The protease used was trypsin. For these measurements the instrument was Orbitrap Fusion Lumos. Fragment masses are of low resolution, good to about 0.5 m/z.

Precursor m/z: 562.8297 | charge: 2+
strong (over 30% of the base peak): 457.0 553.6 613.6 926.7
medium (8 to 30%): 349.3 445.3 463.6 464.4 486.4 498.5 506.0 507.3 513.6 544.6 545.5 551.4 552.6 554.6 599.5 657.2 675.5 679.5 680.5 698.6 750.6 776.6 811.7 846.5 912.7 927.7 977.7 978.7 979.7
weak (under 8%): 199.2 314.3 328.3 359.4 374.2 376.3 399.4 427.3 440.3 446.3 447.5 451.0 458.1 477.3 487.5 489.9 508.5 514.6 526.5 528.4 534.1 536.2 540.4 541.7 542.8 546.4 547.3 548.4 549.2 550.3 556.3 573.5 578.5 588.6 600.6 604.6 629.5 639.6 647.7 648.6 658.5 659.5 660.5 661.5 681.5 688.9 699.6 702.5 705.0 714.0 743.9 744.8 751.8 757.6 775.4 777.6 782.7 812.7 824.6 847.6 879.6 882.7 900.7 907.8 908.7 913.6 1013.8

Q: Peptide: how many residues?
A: Peptide length = 10 residues.

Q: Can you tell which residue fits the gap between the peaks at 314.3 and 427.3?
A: Gap: 113.0 | Match: leucine or isoleucine (L/I) | Residue mass: 113.1

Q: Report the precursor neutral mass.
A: It is 1123.645 Da, since (m/z − 1.00728) × 2 gives that value.

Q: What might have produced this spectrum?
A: VVDLVLHMAK - confident

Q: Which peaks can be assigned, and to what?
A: 199.2 -> b(2), 314.3 -> b(3), 349.3 -> y(3), 399.4 -> a(4), 427.3 -> b(4), 486.4 -> y(4), 487.5 -> y(4) 13C, 498.5 -> a(5), 513.6 -> y(9)++, 526.5 -> b(5), 553.6 -> precursor-H2O++, 599.5 -> y(5), 600.6 -> y(5) 13C, 639.6 -> b(6), 698.6 -> y(6), 699.6 -> y(6) 13C, 776.6 -> b(7), 777.6 -> b(7) 13C, 811.7 -> y(7), 812.7 -> y(7) 13C, 907.8 -> b(8), 926.7 -> y(8), 927.7 -> y(8) 13C, 978.7 -> b(9), 979.7 -> b(9) 13C